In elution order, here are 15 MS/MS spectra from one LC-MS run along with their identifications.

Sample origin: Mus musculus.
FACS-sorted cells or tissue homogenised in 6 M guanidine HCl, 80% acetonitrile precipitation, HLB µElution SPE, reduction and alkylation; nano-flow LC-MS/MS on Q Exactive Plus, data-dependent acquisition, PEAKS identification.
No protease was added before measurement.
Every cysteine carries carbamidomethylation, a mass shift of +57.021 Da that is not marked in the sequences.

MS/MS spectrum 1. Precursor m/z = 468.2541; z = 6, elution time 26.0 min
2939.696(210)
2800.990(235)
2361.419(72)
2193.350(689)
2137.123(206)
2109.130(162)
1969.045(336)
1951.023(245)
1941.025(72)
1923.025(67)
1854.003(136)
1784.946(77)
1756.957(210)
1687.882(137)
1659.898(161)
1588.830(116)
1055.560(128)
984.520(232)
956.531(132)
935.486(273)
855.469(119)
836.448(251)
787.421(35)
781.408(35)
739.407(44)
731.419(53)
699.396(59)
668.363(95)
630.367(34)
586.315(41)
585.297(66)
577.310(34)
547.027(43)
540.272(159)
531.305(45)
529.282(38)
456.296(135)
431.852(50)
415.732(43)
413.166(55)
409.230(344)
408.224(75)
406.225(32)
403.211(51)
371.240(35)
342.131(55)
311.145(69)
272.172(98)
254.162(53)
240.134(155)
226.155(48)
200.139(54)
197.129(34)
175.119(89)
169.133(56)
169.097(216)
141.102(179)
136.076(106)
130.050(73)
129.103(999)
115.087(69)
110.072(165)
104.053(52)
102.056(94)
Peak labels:
ion	m/z
y3	409.230
y4	540.272
y5	668.363
y6	739.407
y7	836.448
b4	456.296
b7	855.469
b8	984.520
b9	1055.560
b10^2	585.297
b14	1687.882
b15	1784.946
b17	1969.045
b19	2137.123
b17-18	1951.023
a8	956.531
a14	1659.898
a15	1756.957
a19	2109.130
imm E	102.056
imm M	104.053
imm H	110.072
imm Y	136.076
Peptide matches: {"VRSLRNEEANKARYPPSPAKMPRH": "high, 99%"}
Molecular formula: C120H198N42O34S; Monoisotopic mass: 2803.4776 Da; Share of listed intensity explained: 43%; Protein: Aldehyde dehydrogenase, dimeric NADP-preferring (Aldh3a1, P47739); Neutral mass: 2803.481 Da

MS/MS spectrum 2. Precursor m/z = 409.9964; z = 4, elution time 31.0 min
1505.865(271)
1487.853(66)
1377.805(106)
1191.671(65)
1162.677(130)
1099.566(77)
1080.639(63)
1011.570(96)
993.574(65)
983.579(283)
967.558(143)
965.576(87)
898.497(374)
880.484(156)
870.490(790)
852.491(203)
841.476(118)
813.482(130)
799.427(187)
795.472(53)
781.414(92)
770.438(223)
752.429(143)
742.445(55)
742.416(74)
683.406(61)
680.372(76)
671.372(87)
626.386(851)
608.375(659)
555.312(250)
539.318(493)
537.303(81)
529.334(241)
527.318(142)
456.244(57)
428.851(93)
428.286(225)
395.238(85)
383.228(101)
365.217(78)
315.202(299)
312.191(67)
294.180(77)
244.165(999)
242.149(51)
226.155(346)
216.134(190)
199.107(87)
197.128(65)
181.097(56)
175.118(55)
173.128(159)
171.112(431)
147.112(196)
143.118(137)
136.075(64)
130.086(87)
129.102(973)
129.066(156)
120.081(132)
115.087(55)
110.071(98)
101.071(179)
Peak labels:
ion	m/z
y1	147.112
y2	244.165
y3	315.202
y4	428.286
y5	529.334
y6	626.386
b2	171.112
b3	242.149
y1-18	129.102
y1-17	130.086
y2-18	226.155
y6-18	608.375
y11-18	1162.677
y13-18	1377.805
y15-18	1505.865
b6-17	537.303
b10-18	993.574
b12-18	1191.671
a2	143.118
internal PTL-18	294.180
internal PTL	312.191
internal PTLA	383.228
internal PKET	456.244
internal PKETV	555.312
Peptide matches: {"LGASKPKETVPTLAPK": "high, 99%"}
Molecular formula: C74H129N19O22; Monoisotopic mass: 1635.9560 Da; Share of listed intensity explained: 54%; Protein: PEST proteolytic signal-containing nuclear protein (Pcnp, Q6P8I4); Neutral mass: 1635.956 Da

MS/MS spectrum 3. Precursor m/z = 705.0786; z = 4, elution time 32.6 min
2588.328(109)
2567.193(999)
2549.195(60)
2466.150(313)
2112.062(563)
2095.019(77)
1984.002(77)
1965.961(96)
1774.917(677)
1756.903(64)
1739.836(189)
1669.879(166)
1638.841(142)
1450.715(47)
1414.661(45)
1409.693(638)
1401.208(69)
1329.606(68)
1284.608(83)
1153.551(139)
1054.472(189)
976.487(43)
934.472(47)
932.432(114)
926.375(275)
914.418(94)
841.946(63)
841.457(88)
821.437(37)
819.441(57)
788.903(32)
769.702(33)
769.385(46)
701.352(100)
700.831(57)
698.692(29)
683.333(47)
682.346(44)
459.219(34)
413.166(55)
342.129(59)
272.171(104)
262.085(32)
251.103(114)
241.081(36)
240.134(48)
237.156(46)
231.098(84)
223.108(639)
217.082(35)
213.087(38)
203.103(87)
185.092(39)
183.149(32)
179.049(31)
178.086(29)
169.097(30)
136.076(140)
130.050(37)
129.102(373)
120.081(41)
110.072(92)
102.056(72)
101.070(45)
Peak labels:
ion	m/z
y1	179.049
y7	926.375
y8	1054.472
y9	1153.551
y11^2	682.346
y12	1450.715
y15	1739.836
y16^2	934.472
y20^3	769.385
y21	2466.150
y22	2567.193
b2	251.103
y22-18	2549.195
a2	223.108
precursor-17^4	700.831
internal SP	185.092
internal TC	262.085
imm E	102.056
imm H	110.072
imm F	120.081
imm Y	136.076
Peptide matches: {"SYTCEATHKTSTSPIVKSFNRNEC": "fairly high, 90%"}
Molecular formula: C117H185N35O42S2; Monoisotopic mass: 2816.2858 Da; Share of listed intensity explained: 43%; Neutral mass: 2816.285 Da

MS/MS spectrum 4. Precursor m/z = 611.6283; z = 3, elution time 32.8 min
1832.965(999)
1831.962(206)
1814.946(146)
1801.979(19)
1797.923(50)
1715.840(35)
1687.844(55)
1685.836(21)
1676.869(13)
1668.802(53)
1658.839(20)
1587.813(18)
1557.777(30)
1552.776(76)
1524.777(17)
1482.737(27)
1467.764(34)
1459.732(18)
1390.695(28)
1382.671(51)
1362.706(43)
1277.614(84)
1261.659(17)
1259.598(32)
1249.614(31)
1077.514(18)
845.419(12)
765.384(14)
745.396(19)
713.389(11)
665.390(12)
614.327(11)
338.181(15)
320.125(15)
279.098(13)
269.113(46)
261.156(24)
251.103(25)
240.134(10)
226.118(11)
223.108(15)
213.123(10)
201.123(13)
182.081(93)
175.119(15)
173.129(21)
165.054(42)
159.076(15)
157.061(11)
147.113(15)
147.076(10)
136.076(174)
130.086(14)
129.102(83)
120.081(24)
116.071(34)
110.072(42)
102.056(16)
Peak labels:
ion	m/z
y1	182.081
y2	269.113
b2	201.123
b3	338.181
b13	1277.614
b14	1390.695
y2-18	251.103
b13-18	1259.598
a2	173.129
a13	1249.614
a14	1362.706
imm H	110.072
imm Y	136.076
Peptide matches: {"SIHTKTTSGYSGGLSSSY": "fairly high, 90%"}
Molecular formula: C78H121N21O30; Monoisotopic mass: 1831.8588 Da; Share of listed intensity explained: 21%; Protein: Keratin, type II cytoskeletal 8 (Krt8, P11679); Neutral mass: 1831.863 Da

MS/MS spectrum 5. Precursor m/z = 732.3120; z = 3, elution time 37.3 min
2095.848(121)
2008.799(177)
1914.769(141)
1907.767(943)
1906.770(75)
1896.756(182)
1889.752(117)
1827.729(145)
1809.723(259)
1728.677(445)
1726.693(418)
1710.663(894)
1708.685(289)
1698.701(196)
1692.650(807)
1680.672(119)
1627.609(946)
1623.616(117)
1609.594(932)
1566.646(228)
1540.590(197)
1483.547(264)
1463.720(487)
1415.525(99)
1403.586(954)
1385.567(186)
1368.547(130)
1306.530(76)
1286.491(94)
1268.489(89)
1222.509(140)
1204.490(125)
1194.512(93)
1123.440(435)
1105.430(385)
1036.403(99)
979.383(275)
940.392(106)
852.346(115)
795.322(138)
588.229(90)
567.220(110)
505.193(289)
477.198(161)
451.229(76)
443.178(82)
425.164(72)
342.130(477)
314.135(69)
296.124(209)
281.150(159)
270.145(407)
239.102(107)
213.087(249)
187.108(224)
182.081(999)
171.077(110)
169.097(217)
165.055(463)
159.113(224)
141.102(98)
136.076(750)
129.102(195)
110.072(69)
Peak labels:
ion	m/z
y1	182.081
y2	281.150
y8	940.392
y12	1306.530
y13	1403.586
y14	1566.646
y17	1907.767
y18	2008.799
y19	2095.848
b2	187.108
b17	1827.729
b18	1914.769
y10-17^2	588.229
y13-18	1385.567
y17-18	1889.752
b2-18	169.097
b3-18	270.145
b17-18	1809.723
b18-18	1896.756
a2	159.113
internal TPD-18	296.124
internal TPD	314.135
internal PDE	342.130
internal TPDE	443.178
internal PDEY	505.193
imm H	110.072
imm Y	136.076
Peptide matches: {"VSTPDEYPGGHDREDDGSVY": "high, 99%"}
Molecular formula: C92H131N25O38; Monoisotopic mass: 2193.9087 Da; Share of listed intensity explained: 44%; Protein: Synemin (Synm, Q70IV5); Neutral mass: 2193.914 Da

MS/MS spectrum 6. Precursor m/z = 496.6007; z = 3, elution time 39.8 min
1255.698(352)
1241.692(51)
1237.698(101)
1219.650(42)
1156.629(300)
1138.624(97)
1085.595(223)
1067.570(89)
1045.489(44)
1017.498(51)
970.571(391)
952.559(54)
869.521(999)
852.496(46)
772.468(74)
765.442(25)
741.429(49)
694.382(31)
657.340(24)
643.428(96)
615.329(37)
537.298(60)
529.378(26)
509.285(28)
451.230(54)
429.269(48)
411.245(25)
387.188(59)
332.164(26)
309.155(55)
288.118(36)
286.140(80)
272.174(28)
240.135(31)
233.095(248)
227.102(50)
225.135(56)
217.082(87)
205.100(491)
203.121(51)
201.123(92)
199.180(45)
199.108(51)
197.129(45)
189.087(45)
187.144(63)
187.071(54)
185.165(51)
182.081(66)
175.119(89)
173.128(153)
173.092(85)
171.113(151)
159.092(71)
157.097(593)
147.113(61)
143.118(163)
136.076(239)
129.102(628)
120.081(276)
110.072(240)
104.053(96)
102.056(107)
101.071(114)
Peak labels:
ion	m/z
y1	147.113
y4	529.378
y5	643.428
y6	772.468
y7	869.521
y8	970.571
y9	1085.595
y10	1156.629
y11	1255.698
b2	233.095
b3	332.164
y1-18	129.102
y7-17	852.496
y8-18	952.559
y10-18	1138.624
y11-18	1237.698
a2	205.100
internal VA-28	143.118
internal VA	171.113
internal AD	187.071
internal DT-28	189.087
internal TP	199.108
internal DT	217.082
internal PE	227.102
internal VAD	286.140
internal ADT	288.118
internal VADT	387.188
imm E	102.056
imm M	104.053
Peptide matches: {"TMVADTPENLRLK": "high, 99%"}
Molecular formula: C63H110N18O21S; Monoisotopic mass: 1486.7814 Da; Share of listed intensity explained: 63%; Protein: LIM and SH3 domain protein 1 (Lasp1, Q61792); Neutral mass: 1486.780 Da

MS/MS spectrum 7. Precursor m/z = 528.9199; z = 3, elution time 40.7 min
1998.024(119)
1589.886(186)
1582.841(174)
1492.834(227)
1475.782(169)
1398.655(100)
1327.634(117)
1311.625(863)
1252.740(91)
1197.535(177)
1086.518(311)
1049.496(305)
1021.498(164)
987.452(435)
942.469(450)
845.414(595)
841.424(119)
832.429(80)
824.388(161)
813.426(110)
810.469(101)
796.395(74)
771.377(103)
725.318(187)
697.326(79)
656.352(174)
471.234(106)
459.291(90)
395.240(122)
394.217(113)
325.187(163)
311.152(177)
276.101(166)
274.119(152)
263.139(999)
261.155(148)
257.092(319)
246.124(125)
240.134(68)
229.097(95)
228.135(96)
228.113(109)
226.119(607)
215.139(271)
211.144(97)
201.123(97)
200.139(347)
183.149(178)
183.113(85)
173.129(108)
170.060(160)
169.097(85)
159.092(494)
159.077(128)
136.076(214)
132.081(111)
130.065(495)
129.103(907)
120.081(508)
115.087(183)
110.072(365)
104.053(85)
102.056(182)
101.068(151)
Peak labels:
ion	m/z
y2	263.139
y4	471.234
y6	656.352
y7	771.377
y9	987.452
y10	1086.518
y12	1311.625
y13	1398.655
b2	274.119
a2	246.124
internal PQV	325.187
internal GKAH	394.217
imm E	102.056
imm H	110.072
imm F	120.081
imm W	159.092
Peptide matches: {"WSPQVSEDGKAHPF": "high, 99%"}
Molecular formula: C72H101N19O22; Monoisotopic mass: 1583.7369 Da; Share of listed intensity explained: 36%; Protein: PDZ and LIM domain protein 3 (Pdlim3, O70209); Neutral mass: 1583.738 Da

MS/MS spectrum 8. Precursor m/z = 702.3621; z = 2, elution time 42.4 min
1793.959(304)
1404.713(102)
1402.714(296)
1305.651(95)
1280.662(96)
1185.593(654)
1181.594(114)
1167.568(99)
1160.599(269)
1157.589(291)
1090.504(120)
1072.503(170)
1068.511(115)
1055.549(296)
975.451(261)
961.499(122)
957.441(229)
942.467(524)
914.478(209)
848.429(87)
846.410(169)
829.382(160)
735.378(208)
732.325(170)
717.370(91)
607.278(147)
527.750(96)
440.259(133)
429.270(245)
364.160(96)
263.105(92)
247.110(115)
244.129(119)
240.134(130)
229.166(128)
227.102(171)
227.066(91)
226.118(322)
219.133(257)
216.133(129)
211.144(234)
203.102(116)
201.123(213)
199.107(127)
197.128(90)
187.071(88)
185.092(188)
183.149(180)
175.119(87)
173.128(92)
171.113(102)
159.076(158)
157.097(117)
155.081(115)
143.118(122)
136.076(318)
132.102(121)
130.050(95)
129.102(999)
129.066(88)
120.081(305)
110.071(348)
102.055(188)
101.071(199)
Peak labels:
ion	m/z
y2	219.133
y4	429.270
y11	1160.599
b3	244.129
b6	607.278
b10	975.451
b11	1072.503
b12	1185.593
y2-18	201.123
b3-18	226.118
b10-18	957.441
b11-18^2	527.750
b12-18	1167.568
b13-18	1280.662
a3	216.133
a12	1157.589
internal PEH	364.160
imm E	102.055
imm H	110.071
Peptide matches: {"GSVPEHPSPSPLLS": "fairly high, 90%"}
Molecular formula: C62H98N16O21; Monoisotopic mass: 1402.7092 Da; Share of listed intensity explained: 35%; Protein: Heterogeneous nuclear ribonucleoproteins C1/C2 (Hnrnpc, Q9Z204); Neutral mass: 1402.710 Da

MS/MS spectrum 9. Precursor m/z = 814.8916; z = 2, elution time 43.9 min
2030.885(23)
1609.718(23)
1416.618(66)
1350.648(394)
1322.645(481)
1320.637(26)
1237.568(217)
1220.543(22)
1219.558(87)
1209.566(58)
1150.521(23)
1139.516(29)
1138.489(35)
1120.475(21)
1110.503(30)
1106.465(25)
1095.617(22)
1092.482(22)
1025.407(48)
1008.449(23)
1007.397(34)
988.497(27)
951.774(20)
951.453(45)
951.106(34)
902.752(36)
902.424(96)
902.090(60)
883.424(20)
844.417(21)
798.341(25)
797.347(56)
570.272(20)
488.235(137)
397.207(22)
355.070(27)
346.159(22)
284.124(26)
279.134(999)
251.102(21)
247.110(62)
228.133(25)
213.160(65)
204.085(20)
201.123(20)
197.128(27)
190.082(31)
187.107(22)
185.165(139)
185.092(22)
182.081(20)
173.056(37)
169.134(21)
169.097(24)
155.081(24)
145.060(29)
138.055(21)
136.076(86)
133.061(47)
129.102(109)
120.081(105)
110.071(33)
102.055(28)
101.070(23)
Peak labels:
ion	m/z
y1	182.081
y2	279.134
y9	1139.516
y12	1416.618
b2	213.160
b10	1150.521
b11	1237.568
b12	1350.648
b11-18	1219.558
b11-17	1220.543
a2	185.165
a11	1209.566
a12	1322.645
internal SI	201.123
imm E	102.055
imm Y	136.076
Peptide matches: {"IVGGYTCRENSIPY": "fairly high, 90%"}
Molecular formula: C71H109N19O23S; Monoisotopic mass: 1627.7664 Da; Share of listed intensity explained: 61%; Protein: Trypsin-5 (Try5, Q9QUK9); Neutral mass: 1627.769 Da

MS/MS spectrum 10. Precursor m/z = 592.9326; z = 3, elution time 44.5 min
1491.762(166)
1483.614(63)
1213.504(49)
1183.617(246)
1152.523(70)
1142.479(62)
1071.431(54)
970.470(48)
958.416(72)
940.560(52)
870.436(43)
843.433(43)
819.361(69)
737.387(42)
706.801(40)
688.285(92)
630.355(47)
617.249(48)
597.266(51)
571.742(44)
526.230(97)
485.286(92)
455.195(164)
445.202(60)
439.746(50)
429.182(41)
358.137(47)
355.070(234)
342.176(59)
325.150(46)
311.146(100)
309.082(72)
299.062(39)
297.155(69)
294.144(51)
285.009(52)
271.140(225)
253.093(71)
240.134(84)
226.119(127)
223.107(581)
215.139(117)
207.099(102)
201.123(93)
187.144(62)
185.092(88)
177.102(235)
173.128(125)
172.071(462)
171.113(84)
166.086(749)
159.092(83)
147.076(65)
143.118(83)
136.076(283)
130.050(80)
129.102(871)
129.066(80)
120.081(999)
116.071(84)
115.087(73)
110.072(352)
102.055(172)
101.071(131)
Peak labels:
ion	m/z
y1	166.086
y2	223.107
y3	294.144
y8	819.361
b2	172.071
b3	271.140
b4	342.176
b10	958.416
b12	1152.523
b14^2	706.801
b4-17	325.150
internal PMEA	429.182
internal DSKN	445.202
internal PPME	455.195
internal PPMEA	526.230
internal PPMEAA	597.266
imm E	102.055
imm F	120.081
Peptide matches: {"GNVAGDSKNDPPMEAAGF": "high, 99%"}
Molecular formula: C74H113N21O28S; Monoisotopic mass: 1775.7785 Da; Share of listed intensity explained: 43%; Protein: Elongation factor 1-alpha 1 (Eef1a1, P10126); Neutral mass: 1775.776 Da

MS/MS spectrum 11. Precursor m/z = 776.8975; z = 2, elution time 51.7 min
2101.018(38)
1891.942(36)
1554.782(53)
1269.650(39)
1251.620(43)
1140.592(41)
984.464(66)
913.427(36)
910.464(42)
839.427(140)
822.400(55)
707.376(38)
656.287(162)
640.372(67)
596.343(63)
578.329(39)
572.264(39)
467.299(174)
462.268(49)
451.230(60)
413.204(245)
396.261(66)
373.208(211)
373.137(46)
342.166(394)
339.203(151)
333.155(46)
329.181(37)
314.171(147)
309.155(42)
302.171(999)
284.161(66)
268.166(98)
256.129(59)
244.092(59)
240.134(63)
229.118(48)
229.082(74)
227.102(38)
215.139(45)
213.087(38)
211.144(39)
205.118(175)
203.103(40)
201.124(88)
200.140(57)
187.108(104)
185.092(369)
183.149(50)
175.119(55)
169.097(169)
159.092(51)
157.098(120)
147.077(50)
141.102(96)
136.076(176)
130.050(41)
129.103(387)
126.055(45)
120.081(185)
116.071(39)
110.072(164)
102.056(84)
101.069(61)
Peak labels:
ion	m/z
y2	205.118
y3	302.171
y4	373.208
y7	640.372
y11	1140.592
b2	229.082
b3	342.166
b4	413.204
b6	656.287
b8	913.427
b12	1251.620
y2-18	187.108
y3-18	284.161
a3	314.171
internal PA-28	141.102
internal PS-28	157.098
internal PA	169.097
internal PS	185.092
internal DL-28	201.124
internal DL	229.118
internal NE	244.092
internal APS	256.129
internal PAV	268.166
internal PAVA	339.203
internal NEE	373.137
internal KPAV	396.261
imm E	102.056
Peptide matches: {"(ac)-ADLANEEKPAVAPSV": "high, 98%"}
Molecular formula: C67H109N17O25; Monoisotopic mass: 1551.7781 Da; Share of listed intensity explained: 61%; Protein: Ran-binding protein 3 (Ranbp3, Q9CT10); Neutral mass: 1551.780 Da

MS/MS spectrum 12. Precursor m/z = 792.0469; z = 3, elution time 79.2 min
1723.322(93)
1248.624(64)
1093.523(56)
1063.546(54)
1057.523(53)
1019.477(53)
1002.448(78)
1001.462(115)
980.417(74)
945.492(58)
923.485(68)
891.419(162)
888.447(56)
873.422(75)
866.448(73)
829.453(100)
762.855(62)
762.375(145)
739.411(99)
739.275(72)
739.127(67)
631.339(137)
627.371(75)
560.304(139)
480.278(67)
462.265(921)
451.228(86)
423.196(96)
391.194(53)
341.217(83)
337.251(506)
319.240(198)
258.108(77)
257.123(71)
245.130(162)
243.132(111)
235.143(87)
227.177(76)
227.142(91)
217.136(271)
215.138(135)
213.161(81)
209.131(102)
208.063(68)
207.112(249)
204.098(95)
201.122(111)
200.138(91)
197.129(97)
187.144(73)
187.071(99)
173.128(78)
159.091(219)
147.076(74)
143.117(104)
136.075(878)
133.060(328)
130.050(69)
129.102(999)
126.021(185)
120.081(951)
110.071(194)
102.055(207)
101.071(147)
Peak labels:
ion	m/z
y1	133.060
y2	204.098
y5	560.304
y6	631.339
y7	762.375
y8	891.419
y9	1019.477
b2	245.130
b10	1093.523
y2-17	187.071
y9-18	1001.462
y9-17	1002.448
a2	217.136
internal YVQ	391.194
imm Q	101.071
imm E	102.055
imm F	120.081
imm Y	136.075
Peptide matches: {"MLFDSESIGIYVQEMAKLDAN": "fairly high, 90%"}
Molecular formula: C104H164N24O35S2; Monoisotopic mass: 2373.1232 Da; Share of listed intensity explained: 38%; Protein: Core histone macro-H2A.1 (Macroh2a1, Q9QZQ8); Neutral mass: 2373.119 Da

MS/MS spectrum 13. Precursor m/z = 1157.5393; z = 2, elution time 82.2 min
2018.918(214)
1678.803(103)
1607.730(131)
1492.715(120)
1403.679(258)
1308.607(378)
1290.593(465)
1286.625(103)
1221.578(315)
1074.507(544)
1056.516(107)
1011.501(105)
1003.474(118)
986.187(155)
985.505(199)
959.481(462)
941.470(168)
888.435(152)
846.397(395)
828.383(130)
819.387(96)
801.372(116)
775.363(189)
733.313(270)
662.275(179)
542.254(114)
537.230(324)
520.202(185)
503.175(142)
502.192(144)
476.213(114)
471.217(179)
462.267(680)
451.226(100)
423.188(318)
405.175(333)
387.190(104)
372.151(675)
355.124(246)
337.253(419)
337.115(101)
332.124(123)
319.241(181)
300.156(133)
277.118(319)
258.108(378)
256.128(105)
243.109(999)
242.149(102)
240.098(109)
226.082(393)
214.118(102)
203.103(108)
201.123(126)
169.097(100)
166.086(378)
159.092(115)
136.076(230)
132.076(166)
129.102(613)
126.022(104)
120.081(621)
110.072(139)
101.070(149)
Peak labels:
ion	m/z
y1	166.086
y3	423.188
y4	537.230
b2	169.097
b3	256.128
b5	476.213
b8	733.313
b9	846.397
b10	959.481
b11	1074.507
b12	1221.578
b13	1308.607
b15	1492.715
b17	1678.803
y2-18	277.118
y3-18	405.175
y4-17	520.202
b9-18	828.383
b10-18	941.470
b13-18	1290.593
b14-18	1403.679
internal SL	201.123
internal VN	214.118
internal QE-18	240.098
internal NQ	243.109
internal QE	258.108
internal GEL	300.156
internal NQE	372.151
internal SLAD	387.190
internal VNQE	471.217
imm Q	101.070
imm F	120.081
imm Y	136.076
Peptide matches: {"APSYGAGELLDFSLADAVNQEF": "fairly high, 90%"}
Molecular formula: C104H152N24O36; Monoisotopic mass: 2313.0801 Da; Share of listed intensity explained: 62%; Protein: Desmin (Des, P31001); Neutral mass: 2313.064 Da

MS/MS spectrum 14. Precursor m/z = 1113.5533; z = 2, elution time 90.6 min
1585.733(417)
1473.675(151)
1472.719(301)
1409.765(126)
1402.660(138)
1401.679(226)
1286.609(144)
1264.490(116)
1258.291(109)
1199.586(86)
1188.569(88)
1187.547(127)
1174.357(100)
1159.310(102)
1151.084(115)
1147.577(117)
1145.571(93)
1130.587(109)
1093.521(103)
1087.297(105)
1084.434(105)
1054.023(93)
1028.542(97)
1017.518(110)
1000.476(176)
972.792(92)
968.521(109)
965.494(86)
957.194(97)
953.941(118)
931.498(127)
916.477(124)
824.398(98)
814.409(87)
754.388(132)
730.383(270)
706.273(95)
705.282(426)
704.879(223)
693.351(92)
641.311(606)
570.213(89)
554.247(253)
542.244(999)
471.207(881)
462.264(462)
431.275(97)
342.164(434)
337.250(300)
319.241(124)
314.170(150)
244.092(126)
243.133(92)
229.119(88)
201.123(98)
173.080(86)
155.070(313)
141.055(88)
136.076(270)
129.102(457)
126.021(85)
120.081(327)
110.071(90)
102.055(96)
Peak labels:
ion	m/z
y6	693.351
y7	824.398
y12	1401.679
y13	1472.719
b3	342.164
b4	471.207
b5	542.244
b6	641.311
b7	754.388
y1-18	129.102
a3	314.170
imm E	102.055
imm Y	136.076
Peptide matches: {"(ac)-ADLEAVLADVSYLMAMEKSK": "fairly high, 90%"}
Molecular formula: C97H160N22O33S2; Monoisotopic mass: 2225.0960 Da; Share of listed intensity explained: 39%; Neutral mass: 2225.092 Da

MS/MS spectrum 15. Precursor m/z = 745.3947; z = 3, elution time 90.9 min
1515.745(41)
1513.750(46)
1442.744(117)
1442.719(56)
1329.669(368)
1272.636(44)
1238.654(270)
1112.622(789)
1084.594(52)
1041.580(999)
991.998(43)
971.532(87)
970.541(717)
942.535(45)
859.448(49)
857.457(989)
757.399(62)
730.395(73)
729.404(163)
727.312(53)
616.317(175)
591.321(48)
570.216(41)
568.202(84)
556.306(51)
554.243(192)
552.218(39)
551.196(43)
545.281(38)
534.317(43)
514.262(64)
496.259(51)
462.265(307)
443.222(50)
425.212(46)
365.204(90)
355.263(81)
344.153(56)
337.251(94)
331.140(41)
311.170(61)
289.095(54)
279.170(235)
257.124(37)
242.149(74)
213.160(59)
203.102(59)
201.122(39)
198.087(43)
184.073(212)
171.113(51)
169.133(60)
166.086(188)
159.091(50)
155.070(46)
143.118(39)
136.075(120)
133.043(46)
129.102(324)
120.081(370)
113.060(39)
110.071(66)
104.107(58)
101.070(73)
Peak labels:
ion	m/z
y1	166.086
y2	279.170
b4	545.281
b5	616.317
b6	729.404
b6^2	365.204
b7	857.457
b8	970.541
b9	1041.580
b10	1112.622
b11	1272.636
b12	1329.669
b13	1442.744
b14^2	757.399
internal GL-28	143.118
internal GL	171.113
internal VL	213.160
internal LQ	242.149
internal ACG	289.095
internal CGL	331.140
imm Q	101.070
imm F	120.081
imm C(cam)	133.043
Peptide matches: {"(ac)-AFRQALQLAACGLAGGSAAVLF": "high, 99%"}
Molecular formula: C100H160N28O28S; Monoisotopic mass: 2233.1678 Da; Share of listed intensity explained: 64%; Protein: Serine/threonine-protein phosphatase PGAM5, mitochondrial (Pgam5, Q8BX10); Neutral mass: 2233.162 Da